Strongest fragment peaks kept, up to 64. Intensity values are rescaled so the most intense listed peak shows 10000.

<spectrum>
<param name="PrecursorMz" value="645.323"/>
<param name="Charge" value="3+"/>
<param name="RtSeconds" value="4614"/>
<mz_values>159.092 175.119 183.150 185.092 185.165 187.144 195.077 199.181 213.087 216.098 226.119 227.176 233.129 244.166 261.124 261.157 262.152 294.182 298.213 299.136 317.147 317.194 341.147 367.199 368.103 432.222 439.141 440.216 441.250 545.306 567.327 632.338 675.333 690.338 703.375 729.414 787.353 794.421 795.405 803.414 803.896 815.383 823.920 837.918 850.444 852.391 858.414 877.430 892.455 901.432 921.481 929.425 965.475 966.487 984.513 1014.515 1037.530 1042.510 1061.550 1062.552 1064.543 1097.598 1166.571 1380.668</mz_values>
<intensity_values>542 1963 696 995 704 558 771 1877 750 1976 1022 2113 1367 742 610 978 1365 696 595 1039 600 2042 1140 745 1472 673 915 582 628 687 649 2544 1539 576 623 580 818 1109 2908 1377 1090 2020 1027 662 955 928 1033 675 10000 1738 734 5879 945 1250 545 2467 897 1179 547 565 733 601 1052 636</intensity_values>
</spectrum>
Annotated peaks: y(1) +R 175.119, y(3) +AA 317.194, y(4) +D 432.222, y(5) +L 545.306, y(6) +S 632.338, y(7) +Y 795.405, y(8) +P 892.455, b(7) 815.383, b(8) +N 929.425, b(9) +L 1042.510, a(8) 901.432, a(9) 1014.515, imm W 159.092
Best hit: AAWRESNNLPYSLDAAR
Reliability: near certain, 99%
Formula: C84H128N26O27; Theoretical neutral mass: 1932.9442 Da; Intensity explained: 42%; Cleavages seen: 9 of 16; Source protein: Acyl-CoA dehydrogenase, C-terminal domain protein (bcd2, D5RDU9); Measured neutral mass: 1932.947 Da
Apparently also in the isolation window: DPNPQDVEAYKEELER (3+), giving b(2) 213.087, y(5) 675.333, y(7) 966.487, y(8) 1037.530, y(9) 1166.571, y(11) 1380.668

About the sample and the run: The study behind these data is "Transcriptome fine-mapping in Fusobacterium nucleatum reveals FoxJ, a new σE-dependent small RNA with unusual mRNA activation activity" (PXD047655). Species sampled: Fusobacterium nucleatum subsp. nucleatum ATCC 23726. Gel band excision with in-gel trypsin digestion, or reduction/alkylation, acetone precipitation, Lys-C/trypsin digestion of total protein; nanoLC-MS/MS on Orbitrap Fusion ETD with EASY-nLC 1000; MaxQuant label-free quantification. Proteolytic enzyme: trypsin. The measurements used Orbitrap Fusion as the mass spectrometer and HCD for fragmentation.